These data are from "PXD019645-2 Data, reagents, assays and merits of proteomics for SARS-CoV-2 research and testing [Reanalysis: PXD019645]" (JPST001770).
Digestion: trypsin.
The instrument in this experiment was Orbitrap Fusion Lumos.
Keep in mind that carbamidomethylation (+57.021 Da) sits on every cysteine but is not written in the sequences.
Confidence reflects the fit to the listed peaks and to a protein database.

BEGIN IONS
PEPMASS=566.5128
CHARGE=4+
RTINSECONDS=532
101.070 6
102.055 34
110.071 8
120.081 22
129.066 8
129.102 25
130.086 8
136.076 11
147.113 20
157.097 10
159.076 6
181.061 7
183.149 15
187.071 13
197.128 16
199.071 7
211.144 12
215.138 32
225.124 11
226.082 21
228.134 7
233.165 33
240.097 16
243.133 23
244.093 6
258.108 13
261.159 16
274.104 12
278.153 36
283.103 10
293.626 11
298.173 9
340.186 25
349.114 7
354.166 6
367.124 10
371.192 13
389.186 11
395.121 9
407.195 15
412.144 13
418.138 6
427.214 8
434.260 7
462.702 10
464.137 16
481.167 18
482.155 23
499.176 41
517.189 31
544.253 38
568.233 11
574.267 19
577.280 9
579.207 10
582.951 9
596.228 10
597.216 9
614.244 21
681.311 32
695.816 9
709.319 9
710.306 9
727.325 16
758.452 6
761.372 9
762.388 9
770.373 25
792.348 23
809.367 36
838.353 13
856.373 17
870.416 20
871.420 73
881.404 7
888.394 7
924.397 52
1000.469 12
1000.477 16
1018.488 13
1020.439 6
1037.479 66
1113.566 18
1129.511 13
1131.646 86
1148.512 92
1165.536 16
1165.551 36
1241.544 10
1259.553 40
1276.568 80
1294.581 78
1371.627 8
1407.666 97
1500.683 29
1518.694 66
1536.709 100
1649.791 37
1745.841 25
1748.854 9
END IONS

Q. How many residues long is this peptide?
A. The peptide is 19 residues long.

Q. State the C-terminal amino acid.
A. That is lysine (K).

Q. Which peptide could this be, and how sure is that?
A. ENGESPLELEQLDQHHEMK
Estimated confidence: 99%

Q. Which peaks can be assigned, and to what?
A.
101.070 imm(Q)
102.055 a1
110.071 imm(H)
129.102 y1-H2O
130.086 y1-NH3
147.113 y1
159.076 int. GE-CO
183.149 int. PL-CO
187.071 int. GE
211.144 int. PL
215.138 int. LE-CO
225.124 int. LE-H2O
226.082 b2-H2O
240.097 int. EQ-H2O
243.133 int. LE
244.093 b2
258.108 int. EQ
274.104 int. GES
278.153 y2
283.103 b3-H2O
340.186 int. PLE
371.192 int. LEQ
389.186 y9^3+
407.195 y3
412.144 b4-H2O
462.702 y7^2+
499.176 b5-H2O
517.189 b5
544.253 y4
574.267 y9-H2O^2+
582.951 y14^3+
596.228 b6-H2O
597.216 b6-NH3
614.244 b6
681.311 y5
709.319 b7-H2O
727.325 b7
792.348 y6-NH3
809.367 y6
838.353 b8-H2O
856.373 b8
924.397 y7
1037.479 y8
1148.512 y9-NH3
1165.536 y9
1276.568 y10-H2O
1294.581 y10
1407.666 y11
1518.694 y12-H2O
1536.709 y12
1649.791 y13

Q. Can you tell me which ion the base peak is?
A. You are looking at y12 at m/z 1536.709, which corresponds to the last 12 residues (ELEQLDQHHEMK), charge 1+.